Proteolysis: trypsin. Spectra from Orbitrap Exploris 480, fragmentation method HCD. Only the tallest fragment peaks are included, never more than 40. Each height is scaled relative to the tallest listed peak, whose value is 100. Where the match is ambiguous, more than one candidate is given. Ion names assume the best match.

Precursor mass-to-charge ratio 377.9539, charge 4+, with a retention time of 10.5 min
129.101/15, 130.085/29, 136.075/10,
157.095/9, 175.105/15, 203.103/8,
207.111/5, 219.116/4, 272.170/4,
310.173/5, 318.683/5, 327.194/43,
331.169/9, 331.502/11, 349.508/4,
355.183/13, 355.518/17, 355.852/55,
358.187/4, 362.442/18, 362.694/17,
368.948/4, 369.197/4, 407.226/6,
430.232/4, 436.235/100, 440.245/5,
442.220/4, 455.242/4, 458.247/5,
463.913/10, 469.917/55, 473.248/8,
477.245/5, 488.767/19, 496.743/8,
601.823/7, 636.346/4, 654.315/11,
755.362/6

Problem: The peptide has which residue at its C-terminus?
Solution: Arginine [R].

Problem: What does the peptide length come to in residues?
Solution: A total of 13 residues.

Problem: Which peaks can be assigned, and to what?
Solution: y2+ +PR at 272.17 | y5++ +PQR at 327.19 | y7++ +PE at 440.25 | y8++ +P at 488.77 | y10+++ +SR at 407.23 | y11+++ +S at 436.24 | y12+++ +T at 469.92 | b2+ +TT at 203.10 | y5-NH3++ at 318.68 | y10-NH3++ at 601.82 | b7-H2O++ at 355.18 | a2+ at 175.11 | SSR internal at 331.17

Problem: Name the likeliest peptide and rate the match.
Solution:
* TTSSRPPEPQRPR (confidence 0.99)